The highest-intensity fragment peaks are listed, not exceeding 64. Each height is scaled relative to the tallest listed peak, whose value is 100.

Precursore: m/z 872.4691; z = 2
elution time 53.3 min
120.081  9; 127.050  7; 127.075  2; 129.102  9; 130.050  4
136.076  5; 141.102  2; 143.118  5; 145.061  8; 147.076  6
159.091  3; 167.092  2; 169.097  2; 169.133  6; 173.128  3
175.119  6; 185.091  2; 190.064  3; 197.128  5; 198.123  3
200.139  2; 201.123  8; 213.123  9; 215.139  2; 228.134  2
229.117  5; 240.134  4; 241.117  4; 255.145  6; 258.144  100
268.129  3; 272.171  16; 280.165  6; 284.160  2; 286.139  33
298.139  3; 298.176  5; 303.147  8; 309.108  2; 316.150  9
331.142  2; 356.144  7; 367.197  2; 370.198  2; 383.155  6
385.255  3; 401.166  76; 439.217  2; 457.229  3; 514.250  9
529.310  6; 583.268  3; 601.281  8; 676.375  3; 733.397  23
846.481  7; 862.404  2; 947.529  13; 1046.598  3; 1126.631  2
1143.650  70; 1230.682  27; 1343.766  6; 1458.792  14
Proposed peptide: (cam)-DIDLSPVTIGFGSIPR (confidence 60%) or D(cam)IDLSPVTIGFGSIPR (confidence 5%)
Localization is not certain.
Precursor neutral mass: 1742.924 Da
Identified fragments (first sequence):
175.12  y1
272.17  y2
385.26  y3
529.31  y5
676.38  y6
733.40  y7
846.48  y8
947.53  y9
1046.60  y10
1143.65  y11
1230.68  y12
1343.77  y13
1458.79  y14
286.14  b2
401.17  b3
514.25  b4
601.28  b5
255.15  y2-NH3
1126.63  y11-NH3
268.13  b2-H2O
383.16  b3-H2O
583.27  b5-H2O
145.06  a1
258.14  a2
169.13  int(PV-CO)
173.13  int(LS-CO)
185.09  int(SP)
197.13  int(PV)
201.12  int(LS)
215.14  int(TI)
229.12  int(ID)
280.17  int(LSP-H2O)
284.16  int(SPV)
298.14  int(DLS-H2O)
298.18  int(LSP)
316.15  int(DLS)
120.08  imm. F

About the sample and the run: Sample details: material: liver. The digest was prepared with trypsin. Peptide fragmentation: HCD.